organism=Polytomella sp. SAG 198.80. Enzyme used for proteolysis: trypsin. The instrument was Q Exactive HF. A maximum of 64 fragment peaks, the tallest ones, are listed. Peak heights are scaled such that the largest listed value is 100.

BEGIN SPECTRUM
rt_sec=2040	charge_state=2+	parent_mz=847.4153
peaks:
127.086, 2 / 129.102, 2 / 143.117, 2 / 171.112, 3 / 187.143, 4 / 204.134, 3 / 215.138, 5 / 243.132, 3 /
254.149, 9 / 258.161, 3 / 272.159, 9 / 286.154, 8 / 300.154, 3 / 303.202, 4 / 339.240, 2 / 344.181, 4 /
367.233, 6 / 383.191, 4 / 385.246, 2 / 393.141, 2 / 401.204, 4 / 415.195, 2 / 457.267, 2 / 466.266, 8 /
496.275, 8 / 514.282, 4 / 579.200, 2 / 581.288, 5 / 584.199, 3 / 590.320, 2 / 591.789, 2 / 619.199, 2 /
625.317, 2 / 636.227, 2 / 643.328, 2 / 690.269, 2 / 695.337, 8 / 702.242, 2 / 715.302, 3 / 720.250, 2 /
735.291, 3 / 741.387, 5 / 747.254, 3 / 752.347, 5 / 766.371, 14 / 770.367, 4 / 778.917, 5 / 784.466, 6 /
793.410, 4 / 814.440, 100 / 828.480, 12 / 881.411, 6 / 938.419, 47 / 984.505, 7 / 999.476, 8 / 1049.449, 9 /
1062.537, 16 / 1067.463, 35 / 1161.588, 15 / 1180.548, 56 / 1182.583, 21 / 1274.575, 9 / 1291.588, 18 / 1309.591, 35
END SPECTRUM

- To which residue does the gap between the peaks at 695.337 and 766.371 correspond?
  Spacing 71.034 -> alanine (A), residue mass 71.037.

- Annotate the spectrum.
  204.13 → y2
303.20 → y3
466.27 → y4
581.29 → y5
695.34 → y6
766.37 → y7
938.42 → y9
1067.46 → y10
1180.55 → y11
1309.59 → y12
171.11 → b2
272.16 → b3
385.25 → b4
514.28 → b5
129.10 → y1-H2O
1049.45 → y10-H2O
1291.59 → y12-H2O
254.15 → b3-H2O
367.23 → b4-H2O
496.28 → b5-H2O
143.12 → a2
187.14 → int. IT-CO
215.14 → int. IT
243.13 → int. IE
300.15 → int. LEG
344.18 → int. TIE
393.14 → int. NDY
457.27 → int. ITIE

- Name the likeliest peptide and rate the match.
  GITIELEGDANDYVGK, 99%

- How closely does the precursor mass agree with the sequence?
  The error is -2.7 ppm, given a calculated m/z of 847.4176.